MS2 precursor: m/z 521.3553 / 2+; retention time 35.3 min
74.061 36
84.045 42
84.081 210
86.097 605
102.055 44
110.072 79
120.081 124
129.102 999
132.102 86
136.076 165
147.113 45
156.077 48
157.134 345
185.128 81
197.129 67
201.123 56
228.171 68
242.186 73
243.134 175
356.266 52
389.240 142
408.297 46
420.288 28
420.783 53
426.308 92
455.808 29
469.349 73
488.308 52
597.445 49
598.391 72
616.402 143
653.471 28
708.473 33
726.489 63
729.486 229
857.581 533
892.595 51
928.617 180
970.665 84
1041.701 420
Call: ALKIKVKEI (0.99)
Modifications: none
Mass error: +0.3 ppm
Explained intensity: 67%
Bond coverage: 7 of 8
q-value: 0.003
Protein: Secreted frizzled-related protein 2 (SFRP2, Q96HF1)
Order taken from the database: K7-E8
Fragment ions: 84.05 [E-H2O immonium]; 84.08 [K-NH3 immonium]; 86.10 [L/I immonium]; 102.06 [E immonium]; 132.10 [y1]; 157.13 [a2]; 185.13 [b2]; 228.17 [internal KV]; 242.19 [internal LK]; 243.13 [y2-H2O]; 356.27 [internal KVK]; 389.24 [y3]; 408.30 [b4-H2O]; 420.29 [y7-H2O 2+]; 420.78 [y7-NH3 2+]; 426.31 [b4]; 455.81 [b8 2+]; 469.35 [internal KIKV]; 488.31 [y4]; 598.39 [y5-H2O]; 616.40 [y5]; 653.47 [b6]; 729.49 [y6]; 857.58 [y7]; 892.60 [b8-H2O]; 970.67 [y8]; 1041.70 [precursor]

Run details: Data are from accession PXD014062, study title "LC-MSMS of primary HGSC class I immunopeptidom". Sample organism: Homo sapiens. Recorded for this sample: material: ovarian tumor tissue; clinical group: high-grade serous ovarian carcinoma; extract: MHC class I immunoprecipitated peptides (W6/32). Digestion: none; peptides measured without protease treatment. What were the spectra measured on? Q Exactive HF.